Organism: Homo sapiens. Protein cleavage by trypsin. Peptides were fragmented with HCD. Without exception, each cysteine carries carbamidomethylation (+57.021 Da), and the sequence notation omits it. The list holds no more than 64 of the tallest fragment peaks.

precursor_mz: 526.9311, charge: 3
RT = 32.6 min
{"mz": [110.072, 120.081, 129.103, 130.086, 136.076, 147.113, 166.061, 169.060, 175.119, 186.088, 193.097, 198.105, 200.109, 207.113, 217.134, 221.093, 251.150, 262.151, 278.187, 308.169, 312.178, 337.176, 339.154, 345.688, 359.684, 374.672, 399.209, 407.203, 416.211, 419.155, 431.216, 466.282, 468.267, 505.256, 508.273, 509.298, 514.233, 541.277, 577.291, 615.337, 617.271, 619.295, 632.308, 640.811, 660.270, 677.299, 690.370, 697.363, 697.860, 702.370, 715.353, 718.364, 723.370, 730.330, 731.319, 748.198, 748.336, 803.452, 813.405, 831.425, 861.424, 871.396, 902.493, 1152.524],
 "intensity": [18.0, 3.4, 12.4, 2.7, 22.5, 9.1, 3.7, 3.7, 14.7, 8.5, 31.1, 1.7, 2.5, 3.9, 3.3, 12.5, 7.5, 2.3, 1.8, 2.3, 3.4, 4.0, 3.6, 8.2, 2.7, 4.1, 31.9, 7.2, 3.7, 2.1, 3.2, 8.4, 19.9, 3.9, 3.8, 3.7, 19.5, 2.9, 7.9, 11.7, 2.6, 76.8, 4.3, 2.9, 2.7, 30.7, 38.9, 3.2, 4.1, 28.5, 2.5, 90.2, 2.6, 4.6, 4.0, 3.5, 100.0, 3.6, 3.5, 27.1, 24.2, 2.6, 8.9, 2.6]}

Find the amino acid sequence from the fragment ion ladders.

The precursor ion (m/z 526.9311, charge 3+) has a neutral mass of 1577.771 Da.

y series, reading in from the C-terminus, initial value water plus a proton (19.018):
y1 175.119: +156.101 = R
y2 262.151: +87.032 = S
y3 399.209: +137.058 = H
y4 514.233: +115.024 = D
y5 677.299: +163.066 = Y
y6 748.336: +71.037 = A
y7 861.424: +113.088 = L/I
Subtracting the last y ion from MH+: 717.35 = residues not identified by this step

With a proton (1.007) as the starting point, the b ladder from the N-terminus reads:
b 505.256: +504.249 = residues not identified by this step
b 619.295: +114.039 = N
b 718.364: +99.069 = V
b 902.493: +184.129 = a gap that fits A + L/I (order open)

So far the sequence reads [gap 504.249]NVLAYDHSR, with masses in place of the unread parts. Leu and Ile weigh the same, so both are written L.

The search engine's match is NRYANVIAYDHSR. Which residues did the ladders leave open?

Gap 504.249 -> NRYA (504.244)
Its calculated mass is 1577.770 Da, and the precursor gives 1577.771.

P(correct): 98%
Peak labels: 110.072 [imm(H)], 136.076 [imm(Y)], 175.119 [y1], 186.088 [internal AN], 200.109 [y3++], 262.151 [y2], 339.154 [y5++], 359.684 [b6++], 374.672 [y6++], 399.209 [y3], 431.216 [y7++], 505.256 [b4], 514.233 [y4], 619.295 [b5], 660.270 [y5-NH3], 677.299 [y5], 690.370 [a6], 718.364 [b6], 730.330 [y6-H2O], 731.319 [y6-NH3], 748.336 [y6], 861.424 [y7], 902.493 [b8]